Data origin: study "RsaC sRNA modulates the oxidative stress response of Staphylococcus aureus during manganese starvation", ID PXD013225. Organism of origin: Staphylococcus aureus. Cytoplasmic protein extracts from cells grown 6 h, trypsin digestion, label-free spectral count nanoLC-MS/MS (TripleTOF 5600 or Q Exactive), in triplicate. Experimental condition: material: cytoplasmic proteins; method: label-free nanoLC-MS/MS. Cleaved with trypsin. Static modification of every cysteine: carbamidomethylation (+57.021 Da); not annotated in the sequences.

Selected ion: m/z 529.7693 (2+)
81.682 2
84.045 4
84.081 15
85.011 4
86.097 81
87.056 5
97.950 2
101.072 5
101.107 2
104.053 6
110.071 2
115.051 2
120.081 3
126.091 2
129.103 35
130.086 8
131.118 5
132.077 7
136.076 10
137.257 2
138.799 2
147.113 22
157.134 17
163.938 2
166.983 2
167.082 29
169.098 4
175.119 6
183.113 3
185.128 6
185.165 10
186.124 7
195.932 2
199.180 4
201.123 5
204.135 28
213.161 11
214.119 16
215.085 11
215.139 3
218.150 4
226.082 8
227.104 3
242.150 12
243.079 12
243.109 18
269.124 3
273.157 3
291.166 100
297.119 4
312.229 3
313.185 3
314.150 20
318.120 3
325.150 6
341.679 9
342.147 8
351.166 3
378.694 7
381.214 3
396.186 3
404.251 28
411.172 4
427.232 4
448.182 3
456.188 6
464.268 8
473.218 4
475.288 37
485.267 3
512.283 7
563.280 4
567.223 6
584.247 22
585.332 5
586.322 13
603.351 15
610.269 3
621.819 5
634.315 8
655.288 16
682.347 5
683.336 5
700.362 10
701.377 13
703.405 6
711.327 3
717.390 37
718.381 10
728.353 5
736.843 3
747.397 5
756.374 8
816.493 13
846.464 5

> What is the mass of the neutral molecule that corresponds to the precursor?
It comes to 1057.524 Da, via (m/z − 1.00728) × 2.

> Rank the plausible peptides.
(pyro)-QMVNQAISGK (secure, 99%)

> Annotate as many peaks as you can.
84.045: a1, 84.081: immonium K-NH3, 86.097: immonium L/I, 87.056: immonium N, 101.072: immonium Q, 101.107: immonium K, 104.053: immonium M, 129.103: y1-H2O, 130.086: y1-NH3, 147.113: y1, 157.134: internal AI-CO, 183.113: internal IS-H2O, 185.128: internal AI, 186.124: y2-H2O, 201.123: internal IS, 204.135: y2, 214.119: internal VN, 215.085: a2, 243.079: b2, 243.109: internal NQ, 273.157: y3-H2O, 291.166: y3, 313.185: internal QAI, 314.150: a3, 342.147: b3, 404.251: y4, 427.232: internal NQAI, 456.188: b4, 473.218: internal MVNQ, 475.288: y5, 567.223: b5-NH3, 584.247: b5, 585.332: y6-H2O, 586.322: y6-NH3, 603.351: y6, 655.288: b6, 700.362: y7-NH3, 717.390: y7

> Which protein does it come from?
Phosphoenolpyruvate carboxykinase (ATP) (pckA, P0C1S4), residues 448 to 457; number of other genes with the same peptide: 2.

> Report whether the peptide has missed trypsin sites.
No.

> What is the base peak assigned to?
Peak m/z 291.166 -> y3: the last 3 residues (SGK), charge 1+.

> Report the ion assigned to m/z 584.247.
m/z 584.247 corresponds to b5, i.e. the first 5 residues (QMVNQ), charge 1+.